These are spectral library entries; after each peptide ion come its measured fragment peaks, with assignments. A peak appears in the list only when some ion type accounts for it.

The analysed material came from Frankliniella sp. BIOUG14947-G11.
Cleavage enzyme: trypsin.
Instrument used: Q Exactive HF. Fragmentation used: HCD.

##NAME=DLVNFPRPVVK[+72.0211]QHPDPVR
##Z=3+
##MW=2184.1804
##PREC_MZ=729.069
929.506 : 1000 <y15 2+>
371.239 : 996 <y3>
110.071 : 662 <immonium H>
583.319 : 604 <y5>
229.118 : 583 <b2>
907.979 : 579 <b15 2+>
798.952 : 496 <y13 2+>
201.123 : 494 <a2>
979.038 : 412 <y16 2+>
653.029 : 343 <y16 3+>
175.119 : 308 <y1>
872.486 : 229 <y14 2+>
1465.812 : 204 <b12>
723.393 : 187 <parent-NH3 3+>
801.939 : 164 <b13 2+>
328.186 : 137 <b3>
360.693 : 126 <y6 2+>
442.228 : 124 <b4>
690.720 : 109 <y17 3+>
589.295 : 108 <b5>
848.439 : 106 <y7>
920.993 : 90 <y15-NH3 2+>
1337.755 : 87 <b11>
970.528 : 62 <y16-NH3 2+>
1137.629 : 58 <b10>
262.118 : 57 <int(NF)>
620.006 : 55 <y15 3+>
790.436 : 54 <y13-NH3 2+>
214.118 : 53 <int(VN)>
234.123 : 52 <int(NF-CO)>
863.978 : 51 <y14-NH3 2+>
//
Chance of being right: 0.85

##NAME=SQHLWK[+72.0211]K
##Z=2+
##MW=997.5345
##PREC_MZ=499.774
392.229 : 1000 <y5 2+>
783.449 : 676 <y5>
533.307 : 549 <y3>
646.392 : 527 <y4>
110.072 : 459 <immonium H>
353.156 : 459 <b3>
347.229 : 370 <y2>
129.102 : 329 <y1-H2O>
147.113 : 280 <y1>
216.098 : 247 <b2>
130.086 : 216 <y1-NH3>
335.146 : 153 <b3-H2O>
387.201 : 146 <int(WK[+72.0211])>
447.746 : 133 <y6-NH3 2+>
251.150 : 130 <int(HL)>
199.071 : 125 <b2-NH3>
637.345 : 99 <int(HLWK[+72.0211])>
466.240 : 98 <b4>
223.154 : 94 <int(HL-CO)>
437.230 : 85 <int(HLW)>
159.092 : 66 <immonium W>
449.213 : 66 <b4-NH3>
//
Chance of being right: 0.90